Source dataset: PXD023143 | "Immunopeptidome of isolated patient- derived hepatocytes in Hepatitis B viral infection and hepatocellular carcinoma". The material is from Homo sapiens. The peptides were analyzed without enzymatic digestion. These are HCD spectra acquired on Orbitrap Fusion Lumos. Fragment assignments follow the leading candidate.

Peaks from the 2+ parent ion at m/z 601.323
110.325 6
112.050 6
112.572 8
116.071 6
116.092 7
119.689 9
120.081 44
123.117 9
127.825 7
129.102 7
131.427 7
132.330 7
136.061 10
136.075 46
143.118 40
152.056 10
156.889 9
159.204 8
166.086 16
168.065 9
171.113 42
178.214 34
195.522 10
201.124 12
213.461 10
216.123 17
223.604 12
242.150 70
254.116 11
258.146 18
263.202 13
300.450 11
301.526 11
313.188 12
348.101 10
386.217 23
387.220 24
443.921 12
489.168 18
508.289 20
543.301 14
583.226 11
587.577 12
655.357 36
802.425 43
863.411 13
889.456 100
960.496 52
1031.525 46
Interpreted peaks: y4 (508.289) | y5 +F (655.357) | y6 +F (802.425) | y7 +S (889.456) | y8 +A (960.496) | y9 +A (1031.525) | b2 +GL (171.113) | b3 +A (242.150) | b4 +A (313.188) | a2 (143.118) | F immonium (120.081)
Candidate peptides: {"GLAASFFSFRV": 0.99}
Mods: none; Chemical formula: C58H84N14O14; Share of listed intensity explained: 51%; Bonds covered: 6 of 10; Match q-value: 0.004; From protein: Hydroxymethylglutaryl-CoA synthase, mitochondrial (HMGCS2, P54868); Location: 415-425; Neutral mass: 1200.631 Da